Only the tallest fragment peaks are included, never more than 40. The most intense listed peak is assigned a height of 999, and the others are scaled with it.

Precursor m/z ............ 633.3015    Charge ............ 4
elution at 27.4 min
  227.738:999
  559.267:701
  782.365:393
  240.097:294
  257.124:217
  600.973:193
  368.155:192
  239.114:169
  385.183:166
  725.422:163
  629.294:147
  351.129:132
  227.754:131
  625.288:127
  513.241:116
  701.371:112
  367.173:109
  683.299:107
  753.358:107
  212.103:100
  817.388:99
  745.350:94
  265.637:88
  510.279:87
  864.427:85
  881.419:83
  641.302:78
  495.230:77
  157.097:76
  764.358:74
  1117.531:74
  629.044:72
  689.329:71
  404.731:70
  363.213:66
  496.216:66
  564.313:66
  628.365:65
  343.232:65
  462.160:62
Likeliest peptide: QQQQQQQQQQQQEYHELFR (99%)
PTMs: none | Formula: C106H160N36O37 | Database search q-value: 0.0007 | Order not fixed by the main ion series: Q10-E13, E16-R19
Assignments: b2-18 239.11, b2-17 240.10, b2 257.12, b3-18 367.17, b3-17 368.16, b3 385.18, b4-18 495.23, b4-17 496.22, b4 513.24, y4 564.31, p-17^4+ 629.04, p-17^4+ M+1 629.29, b5 641.30, y10^2+ 689.33, y5 701.37, y11^2+ 753.36, y12^2+ 817.39, y6 864.43, y13^2+ 881.42

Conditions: The digesting enzyme was trypsin. The technique used to fragment the peptides was HCD.